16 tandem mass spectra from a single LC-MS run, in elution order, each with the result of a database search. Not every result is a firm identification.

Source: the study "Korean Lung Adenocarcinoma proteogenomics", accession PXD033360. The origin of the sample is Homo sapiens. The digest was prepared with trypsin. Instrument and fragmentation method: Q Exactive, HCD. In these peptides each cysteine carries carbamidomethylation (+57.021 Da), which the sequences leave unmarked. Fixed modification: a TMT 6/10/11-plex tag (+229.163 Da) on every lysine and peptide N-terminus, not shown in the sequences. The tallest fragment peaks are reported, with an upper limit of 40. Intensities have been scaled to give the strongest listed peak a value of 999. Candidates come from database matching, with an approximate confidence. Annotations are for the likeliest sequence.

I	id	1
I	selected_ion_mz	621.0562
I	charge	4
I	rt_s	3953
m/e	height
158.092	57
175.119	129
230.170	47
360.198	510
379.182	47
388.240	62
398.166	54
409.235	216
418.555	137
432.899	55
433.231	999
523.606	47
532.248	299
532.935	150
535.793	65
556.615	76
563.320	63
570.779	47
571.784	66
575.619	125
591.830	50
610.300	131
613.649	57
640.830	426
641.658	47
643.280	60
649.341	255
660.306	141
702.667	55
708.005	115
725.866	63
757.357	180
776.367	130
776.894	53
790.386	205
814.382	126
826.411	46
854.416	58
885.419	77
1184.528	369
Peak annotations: {"175.119": "y1 +R", "360.198": "y3 +QG", "532.248": "y5 +GD", "660.306": "y6 +Q", "757.357": "y7 +P", "379.182": "y7^2", "814.382": "y8 +G", "885.419": "y9 +A", "1184.528": "y12 +P[Oxidation]GE", "388.240": "b2 +GT", "563.320": "b9^2", "591.830": "b10^2 +G", "649.341": "b11^2 +D", "433.231": "b11^3", "532.935": "b14^3 +P[Oxidation]GE", "556.615": "b15^3 +A", "575.619": "b16^3 +G", "708.005": "b20^3", "158.092": "y1-NH3", "643.280": "y6-NH3", "640.830": "b11-NH3^2", "725.866": "b13-NH3^2", "790.386": "b14-NH3^2", "854.416": "b16-NH3^2", "398.166": "PQGD internal", "230.170": "tag ion"}
Peptide: GTP[Oxidation]GTRGPRGDP[Oxidation]GEAGPQGDQGR, more likely than not

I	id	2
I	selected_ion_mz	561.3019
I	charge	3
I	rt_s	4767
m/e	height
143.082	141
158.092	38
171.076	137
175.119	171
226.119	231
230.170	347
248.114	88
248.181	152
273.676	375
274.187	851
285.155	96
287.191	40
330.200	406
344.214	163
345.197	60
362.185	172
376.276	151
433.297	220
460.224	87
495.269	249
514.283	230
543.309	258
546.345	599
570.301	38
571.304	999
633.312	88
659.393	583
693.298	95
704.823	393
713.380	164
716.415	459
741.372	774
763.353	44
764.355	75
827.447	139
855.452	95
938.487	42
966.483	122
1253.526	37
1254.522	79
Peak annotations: {"376.276": "y1 +K", "433.297": "y2 +G", "546.345": "y3 +P[Oxidation]", "273.676": "y3^2", "659.393": "y4 +P[Oxidation]", "330.200": "y4^2", "716.415": "y5 +G", "287.191": "b1 +G", "344.214": "b2 +G", "514.283": "b4 +P[Oxidation]G", "571.304": "b5 +G", "741.372": "b7 +P[Oxidation]G", "966.483": "b9 +PQ", "827.447": "y6-NH3", "543.309": "a5", "713.380": "a7", "938.487": "a9", "143.082": "GP[Oxidation]-CO internal", "171.076": "GP[Oxidation] internal", "226.119": "PQ internal", "230.170": "tag ion"}
Peptide: GGP[Oxidation]GGP[Oxidation]GPQGP[Oxidation]P[Oxidation]GK, more likely than not

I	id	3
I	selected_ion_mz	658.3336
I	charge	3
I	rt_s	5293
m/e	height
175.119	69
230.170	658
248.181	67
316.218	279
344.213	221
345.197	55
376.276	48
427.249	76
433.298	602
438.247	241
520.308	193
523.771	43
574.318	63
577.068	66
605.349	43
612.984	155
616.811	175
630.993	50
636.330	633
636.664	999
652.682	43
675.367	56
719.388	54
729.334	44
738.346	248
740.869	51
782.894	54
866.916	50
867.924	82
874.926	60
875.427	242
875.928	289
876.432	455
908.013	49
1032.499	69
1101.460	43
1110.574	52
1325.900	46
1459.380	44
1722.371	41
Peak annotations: {"376.276": "y1 +K", "433.298": "y2 +G", "605.349": "y4 +GD", "719.388": "y5 +N", "438.247": "y6^2 +R", "616.811": "y9^2 +NQD", "740.869": "y11^2 +FT", "344.213": "b1 +N", "427.249": "b2-CH4SO", "574.318": "b3-CH4SO", "675.367": "b4-CH4SO", "1032.499": "b7-CH4SO", "316.218": "a1", "636.330": "precursor-CH4SO^3", "230.170": "tag ion", "636.664": "precursor-CH4SO^3 iso1"}
Peptide: NM[Oxidation]FTNQDRNGDGK picked at isotope +2, almost certain

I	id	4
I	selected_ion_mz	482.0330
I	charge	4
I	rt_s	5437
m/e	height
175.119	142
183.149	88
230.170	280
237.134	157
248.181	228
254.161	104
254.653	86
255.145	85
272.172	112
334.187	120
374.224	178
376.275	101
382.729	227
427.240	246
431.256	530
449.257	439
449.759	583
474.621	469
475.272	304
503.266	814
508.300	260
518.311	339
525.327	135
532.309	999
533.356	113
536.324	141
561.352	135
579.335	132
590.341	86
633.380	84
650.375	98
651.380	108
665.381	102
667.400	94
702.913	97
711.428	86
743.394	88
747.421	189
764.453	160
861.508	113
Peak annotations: {"175.119": "y1 +R", "272.172": "y2 +P", "525.327": "y4 +PR", "667.400": "y6 +AA", "764.453": "y7 +P", "382.729": "y7^2", "861.508": "y8 +P", "431.256": "y8^2", "536.324": "y10^2 +PL", "711.428": "y13^2 +PPR", "474.621": "y13^3", "374.224": "b2 +SG", "503.266": "b3 +E", "427.240": "b6^2 +PPR", "532.309": "b8^2 +PL", "254.161": "y2-H2O", "255.145": "y2-NH3", "508.300": "y4-NH3", "254.653": "y4-NH3^2", "579.335": "y5-NH3", "650.375": "y6-NH3", "747.421": "y7-NH3", "702.913": "y13-NH3^2", "475.272": "a3", "561.352": "PPRPL internal", "590.341": "PPAAPR internal", "230.170": "tag ion", "651.380": "y6-NH3 iso1"}
Peptide: SGEPPRPLPPAAPRPR picked at isotope +1, almost certain

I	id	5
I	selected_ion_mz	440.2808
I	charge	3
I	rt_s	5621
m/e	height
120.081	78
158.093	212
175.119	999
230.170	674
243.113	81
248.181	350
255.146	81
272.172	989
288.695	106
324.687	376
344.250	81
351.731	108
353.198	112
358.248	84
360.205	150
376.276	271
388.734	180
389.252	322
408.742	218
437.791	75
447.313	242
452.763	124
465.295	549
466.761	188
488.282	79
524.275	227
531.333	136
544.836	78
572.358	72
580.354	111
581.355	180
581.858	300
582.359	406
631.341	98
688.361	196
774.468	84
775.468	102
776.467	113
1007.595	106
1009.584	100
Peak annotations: {"175.119": "y1 +R", "389.252": "y3 +LT", "358.248": "b2^2 +QK", "465.295": "b4^2 +VD", "572.358": "b6^2 +LT", "158.093": "y1-NH3", "230.170": "tag ion"}
Peptide: QKVDLTR picked at isotope +1, more likely than not

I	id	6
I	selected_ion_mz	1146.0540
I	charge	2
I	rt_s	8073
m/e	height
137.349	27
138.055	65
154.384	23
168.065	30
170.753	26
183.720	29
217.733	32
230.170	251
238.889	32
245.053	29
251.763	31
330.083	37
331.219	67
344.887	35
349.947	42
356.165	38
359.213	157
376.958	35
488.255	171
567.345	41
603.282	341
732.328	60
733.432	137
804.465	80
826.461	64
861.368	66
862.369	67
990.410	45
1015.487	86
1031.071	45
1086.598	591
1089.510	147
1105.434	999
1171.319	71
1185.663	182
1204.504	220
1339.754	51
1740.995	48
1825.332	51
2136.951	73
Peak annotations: {"733.432": "y4", "804.465": "y5 +A", "1086.598": "y8 +PGQ", "1185.663": "y9 +V", "359.213": "b1 +E", "488.255": "b2 +E", "603.282": "b3 +D", "732.328": "b4 +E", "861.368": "b5 +E", "990.410": "b6 +E", "1105.434": "b7 +D", "1204.504": "b8 +V", "1015.487": "b14^2", "331.219": "a1", "826.461": "PGQAKD internal", "230.170": "tag ion", "862.369": "b5 iso1"}
Peptide: EEDEEEDVPGQAKDEL picked at isotope +1, almost certain

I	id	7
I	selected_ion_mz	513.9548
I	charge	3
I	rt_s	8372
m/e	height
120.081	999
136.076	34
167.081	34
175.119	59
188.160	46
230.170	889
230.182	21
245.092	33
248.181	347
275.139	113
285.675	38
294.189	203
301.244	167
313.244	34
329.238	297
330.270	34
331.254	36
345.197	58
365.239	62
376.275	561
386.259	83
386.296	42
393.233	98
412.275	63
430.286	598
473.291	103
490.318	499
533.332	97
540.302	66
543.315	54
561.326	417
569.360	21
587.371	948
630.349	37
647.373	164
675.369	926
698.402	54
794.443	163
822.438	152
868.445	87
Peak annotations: {"376.275": "y1 +K", "490.318": "y2 +N", "587.371": "y3 +P", "294.189": "y3^2", "329.238": "b1 +V", "430.286": "b2 +T", "561.326": "b3 +M", "675.369": "b4 +N", "822.438": "b5 +F", "473.291": "y2-NH3", "569.360": "y3-H2O", "285.675": "y3-NH3^2", "698.402": "y4-H2O", "412.275": "b2-H2O", "543.315": "b3-H2O", "301.244": "a1", "533.332": "a3", "647.373": "a4", "794.443": "a5", "120.081": "immonium F", "230.170": "tag ion"}
Peptide: VTMNFEPNK picked at isotope +2, almost certain

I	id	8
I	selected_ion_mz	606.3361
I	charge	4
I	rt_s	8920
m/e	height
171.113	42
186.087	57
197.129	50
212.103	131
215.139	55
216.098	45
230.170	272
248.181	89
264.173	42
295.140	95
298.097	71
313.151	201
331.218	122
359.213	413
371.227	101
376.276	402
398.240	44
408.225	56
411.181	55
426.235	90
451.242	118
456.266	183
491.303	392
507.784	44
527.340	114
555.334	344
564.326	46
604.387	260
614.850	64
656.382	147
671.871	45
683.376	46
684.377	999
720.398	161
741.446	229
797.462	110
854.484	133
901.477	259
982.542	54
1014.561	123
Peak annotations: {"376.276": "y1 +K", "491.303": "y2 +D", "604.387": "y3 +I", "741.446": "y4 +H", "371.227": "y4^2", "901.477": "y5 +C", "451.242": "y5^2", "1014.561": "y6 +I", "507.784": "y6^2", "564.326": "y7^2 +L", "614.850": "y8^2 +T", "671.871": "y9^2 +N", "720.398": "y10^2 +P", "359.213": "b1 +E", "456.266": "b2 +P", "555.334": "b3 +V", "684.377": "b4 +E", "797.462": "b5 +L", "854.484": "b6 +G", "982.542": "b7 +Q", "331.218": "a1", "527.340": "a3", "656.382": "a4", "171.113": "LG internal", "186.087": "GQ internal", "197.129": "PV internal", "212.103": "PN internal", "215.139": "TL internal", "216.098": "NT internal", "295.140": "PNT-H2O internal", "298.097": "CH internal", "313.151": "PNT internal", "411.181": "ICH internal", "426.235": "PNTL internal", "230.170": "tag ion"}
Peptide: EPVELGQPNTLICHIDK picked at isotope +1, almost certain

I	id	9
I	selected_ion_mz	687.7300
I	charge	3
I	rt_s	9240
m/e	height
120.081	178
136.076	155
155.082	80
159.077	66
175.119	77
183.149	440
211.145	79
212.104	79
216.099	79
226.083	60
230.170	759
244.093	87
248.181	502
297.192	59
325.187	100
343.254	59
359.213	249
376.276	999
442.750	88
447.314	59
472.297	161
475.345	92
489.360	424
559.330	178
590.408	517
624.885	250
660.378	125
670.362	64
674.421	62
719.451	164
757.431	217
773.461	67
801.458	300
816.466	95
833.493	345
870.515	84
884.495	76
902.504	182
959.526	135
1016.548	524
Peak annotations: {"376.276": "y1 +K", "489.360": "y2 +L", "590.408": "y3 +T", "719.451": "y4 +E", "833.493": "y5 +N", "359.213": "b1 +E", "472.297": "b2 +I", "559.330": "b3 +S", "801.458": "b5 +EI", "902.504": "b6 +T", "959.526": "b7 +G", "1016.548": "b8 +G", "816.466": "y5-NH3", "670.362": "b4-H2O", "884.495": "b6-H2O", "773.461": "a5", "155.082": "GP internal", "159.077": "TG internal", "183.149": "PI-CO internal", "211.145": "PI internal", "212.104": "GGP internal", "216.099": "TGG internal", "226.083": "NE-H2O internal", "244.093": "NE internal", "325.187": "PIN internal", "230.170": "tag ion"}
Peptide: EISEITGGPINETLK picked at isotope +2, almost certain

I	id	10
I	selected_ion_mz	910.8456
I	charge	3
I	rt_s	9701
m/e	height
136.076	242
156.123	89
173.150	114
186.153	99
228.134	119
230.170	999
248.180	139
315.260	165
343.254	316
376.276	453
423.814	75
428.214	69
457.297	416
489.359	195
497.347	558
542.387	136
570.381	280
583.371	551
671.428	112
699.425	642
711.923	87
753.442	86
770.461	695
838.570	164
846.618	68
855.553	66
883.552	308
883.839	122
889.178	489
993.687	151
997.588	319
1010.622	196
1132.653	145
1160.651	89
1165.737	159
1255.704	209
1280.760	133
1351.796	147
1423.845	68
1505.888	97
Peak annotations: {"376.276": "y1 +K", "489.359": "y2 +I", "846.618": "y3 +K", "423.814": "y3^2", "993.687": "y4 +F", "497.347": "y4^2", "1165.737": "y6 +GD", "583.371": "y6^2", "1280.760": "y7 +D", "1351.796": "y8 +A", "711.923": "y9^2 +A", "343.254": "b1 +L", "457.297": "b2 +N", "570.381": "b3 +L", "699.425": "b4 +E", "770.461": "b5 +A", "883.552": "b6 +I", "997.588": "b7 +N", "1160.651": "b8 +Y", "753.442": "b5-NH3", "315.260": "a1", "542.387": "a3", "671.428": "a4", "855.553": "a6", "1132.653": "a8", "889.178": "precursor-CH4SO^3", "228.134": "NL internal", "428.214": "NLEA internal", "136.076": "immonium Y", "230.170": "tag ion"}
Peptide: LNLEAINYM[Oxidation]AADGDFKIK picked at isotope +1, almost certain

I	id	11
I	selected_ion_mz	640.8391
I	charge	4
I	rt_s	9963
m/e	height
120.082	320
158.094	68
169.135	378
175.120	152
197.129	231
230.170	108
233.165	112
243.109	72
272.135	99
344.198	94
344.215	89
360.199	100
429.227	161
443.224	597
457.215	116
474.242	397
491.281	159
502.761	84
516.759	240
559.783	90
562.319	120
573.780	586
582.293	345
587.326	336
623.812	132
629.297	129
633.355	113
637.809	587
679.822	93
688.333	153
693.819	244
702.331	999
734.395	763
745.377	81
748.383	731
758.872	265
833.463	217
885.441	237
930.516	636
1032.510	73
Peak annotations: {"175.120": "y1 +R", "360.199": "y3 +AN", "474.242": "y4 +N", "587.326": "y5 +L", "734.395": "y6 +F", "833.463": "y7 +V", "930.516": "y8 +P", "344.215": "b1 +N", "491.281": "b2 +F", "562.319": "b3 +A", "633.355": "b4 +A", "748.383": "b5 +D", "885.441": "b6 +H", "443.224": "b6^2", "1032.510": "b7 +F", "516.759": "b7^2", "573.780": "b8^2 +N", "637.809": "b9^2 +Q", "702.331": "b10^2 +E", "758.872": "b11^2 +I", "158.094": "y1-NH3", "272.135": "y2-NH3", "457.215": "y4-NH3", "629.297": "b9-NH3^2", "693.819": "b10-NH3^2", "169.135": "PV-CO internal", "197.129": "PV internal", "243.109": "NQ internal", "344.198": "PVF internal", "120.082": "immonium F", "230.170": "tag ion"}
Peptide: NFAADHFNQEILPVFLNANR picked at isotope +1, almost certain

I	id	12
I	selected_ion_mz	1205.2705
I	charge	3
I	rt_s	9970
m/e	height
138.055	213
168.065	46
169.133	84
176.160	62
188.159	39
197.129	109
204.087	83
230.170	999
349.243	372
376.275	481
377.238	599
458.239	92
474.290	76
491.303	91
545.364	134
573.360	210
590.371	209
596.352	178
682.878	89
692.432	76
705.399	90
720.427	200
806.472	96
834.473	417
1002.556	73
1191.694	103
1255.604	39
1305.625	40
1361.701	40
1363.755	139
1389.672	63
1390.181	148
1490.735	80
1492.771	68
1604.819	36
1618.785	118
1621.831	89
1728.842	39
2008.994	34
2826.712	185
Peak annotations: {"376.275": "y1 +K", "491.303": "y2 +D", "590.371": "y3 +V", "705.399": "y4 +D", "1191.694": "y6 +KE", "596.352": "y6^2", "1363.755": "y8 +GD", "1492.771": "y9 +E", "1621.831": "y10 +E", "2008.994": "y13 +CQV", "1305.625": "y18^2", "377.238": "b1 +F", "474.290": "b2 +P", "573.360": "b3 +V", "720.427": "b4 +F", "834.473": "b5 +N", "1002.556": "b7 +PA", "1361.701": "b10 +TEE", "1490.735": "b11 +E", "1389.672": "b20^2", "1618.785": "b24^2", "1604.819": "y10-NH3", "349.243": "a1", "545.364": "a3", "692.432": "a4", "806.472": "a5", "169.133": "PV-CO internal", "197.129": "PV internal", "458.239": "PVFN internal", "230.170": "tag ion", "1390.181": "b20^2 iso1"}
Peptide: FPVFNPATEEELCQVEEGDKEDVDK picked at isotope +2, almost certain

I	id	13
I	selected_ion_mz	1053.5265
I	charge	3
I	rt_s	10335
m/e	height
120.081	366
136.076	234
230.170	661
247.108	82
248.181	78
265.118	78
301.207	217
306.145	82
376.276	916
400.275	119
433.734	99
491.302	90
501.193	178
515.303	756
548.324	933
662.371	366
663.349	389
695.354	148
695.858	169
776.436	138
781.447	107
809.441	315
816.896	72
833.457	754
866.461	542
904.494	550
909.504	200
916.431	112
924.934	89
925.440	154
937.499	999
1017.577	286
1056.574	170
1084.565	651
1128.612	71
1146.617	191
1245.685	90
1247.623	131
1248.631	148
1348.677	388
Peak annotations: {"376.276": "y1 +K", "491.302": "y2 +D", "548.324": "y3 +G", "663.349": "y4 +D", "776.436": "y5 +L", "833.457": "y6 +G", "904.494": "y7 +A", "1017.577": "y8 +L", "1146.617": "y9 +E", "1245.685": "y10 +V", "301.207": "b1 +A", "400.275": "b2 +V", "515.303": "b3 +D", "662.371": "b4 +F", "809.441": "b5 +F", "866.461": "b6 +G", "937.499": "b7 +A", "1084.565": "b8 +F", "1247.623": "b9 +Y", "1128.612": "y9-H2O", "781.447": "a5", "909.504": "a7", "1056.574": "a8", "120.081": "immonium F", "136.076": "immonium Y", "230.170": "tag ion", "1248.631": "b9 iso1"}
Peptide: AVDFFGAFYM[Oxidation]SNTTDVELAGLDGDK picked at isotope +1, highly likely

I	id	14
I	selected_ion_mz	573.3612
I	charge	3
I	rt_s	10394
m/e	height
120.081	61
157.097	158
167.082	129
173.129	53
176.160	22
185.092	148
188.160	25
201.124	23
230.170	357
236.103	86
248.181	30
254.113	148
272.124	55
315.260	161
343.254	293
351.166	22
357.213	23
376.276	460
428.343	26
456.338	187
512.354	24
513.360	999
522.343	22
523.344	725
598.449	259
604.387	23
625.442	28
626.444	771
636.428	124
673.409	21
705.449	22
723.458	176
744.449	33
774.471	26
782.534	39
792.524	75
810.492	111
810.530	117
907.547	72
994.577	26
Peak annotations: {"376.276": "y1 +K", "523.344": "y2 +F", "636.428": "y3 +L", "723.458": "y4 +S", "810.492": "y5 +S", "907.547": "y6 +P", "994.577": "y7 +S", "343.254": "b1 +I", "456.338": "b2 +I", "513.360": "b3 +G", "626.444": "b4 +I", "810.530": "b6 +PS", "705.449": "y4-H2O", "792.524": "b6-H2O", "315.260": "a1", "428.343": "a2", "598.449": "a4", "782.534": "a6", "157.097": "PS-CO internal", "167.082": "PS-H2O internal", "173.129": "SL-CO internal", "185.092": "PS internal", "201.124": "SL internal", "254.113": "SPS-H2O internal", "272.124": "SPS internal", "120.081": "immonium F", "230.170": "tag ion"}
Peptide: IIGIPSPSSLFK picked at isotope +1, almost certain

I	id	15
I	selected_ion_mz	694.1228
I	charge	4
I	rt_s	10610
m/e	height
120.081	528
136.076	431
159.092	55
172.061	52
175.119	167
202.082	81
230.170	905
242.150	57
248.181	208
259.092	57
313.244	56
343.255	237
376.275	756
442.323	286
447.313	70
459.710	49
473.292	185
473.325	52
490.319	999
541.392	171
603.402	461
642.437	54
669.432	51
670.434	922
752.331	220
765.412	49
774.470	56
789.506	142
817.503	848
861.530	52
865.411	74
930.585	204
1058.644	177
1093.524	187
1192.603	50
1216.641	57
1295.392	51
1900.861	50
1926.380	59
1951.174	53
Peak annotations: {"376.275": "y1 +K", "490.319": "y2 +N", "603.402": "y3 +I", "343.255": "b1 +I", "442.323": "b2 +V", "541.392": "b3 +V", "670.434": "b4 +E", "817.503": "b5 +F", "930.585": "b6 +L", "1058.644": "b7 +Q", "473.292": "y2-NH3", "642.437": "a4", "789.506": "a5", "202.082": "SN internal", "242.150": "LQ internal", "120.081": "immonium F", "136.076": "immonium Y", "230.170": "tag ion"}
Peptide: IVVEFLQSNSDSTYEDLINK picked at isotope +1, highly likely

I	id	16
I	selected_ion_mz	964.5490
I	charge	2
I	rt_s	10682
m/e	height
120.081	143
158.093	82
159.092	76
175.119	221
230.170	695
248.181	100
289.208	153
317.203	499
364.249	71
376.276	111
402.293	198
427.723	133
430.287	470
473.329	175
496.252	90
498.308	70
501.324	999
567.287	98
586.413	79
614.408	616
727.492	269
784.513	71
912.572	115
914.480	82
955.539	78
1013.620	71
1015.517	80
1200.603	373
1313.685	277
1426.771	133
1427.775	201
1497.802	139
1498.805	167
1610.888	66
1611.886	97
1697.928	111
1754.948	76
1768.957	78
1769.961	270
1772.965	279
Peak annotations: {"175.119": "y1 +R", "496.252": "y4 +SSF", "567.287": "y5 +A", "914.480": "y8 +FSL", "1015.517": "y9 +T", "1200.603": "y11 +GQ", "1313.685": "y12 +L", "1426.771": "y13 +L", "1497.802": "y14 +A", "1610.888": "y15 +L", "317.203": "b1 +S", "430.287": "b2 +L", "501.324": "b3 +A", "614.408": "b4 +L", "727.492": "b5 +L", "784.513": "b6 +G", "912.572": "b7 +Q", "1013.620": "b8 +T", "158.093": "y1-NH3", "289.208": "a1", "402.293": "a2", "473.329": "a3", "586.413": "a4", "955.539": "precursor-NH3^2", "120.081": "immonium F", "230.170": "tag ion", "1427.775": "y13 iso1", "1498.805": "y14 iso1", "1611.886": "y15 iso1"}
Peptide: SLALLGQTFSLASSFR picked at isotope +1, almost certain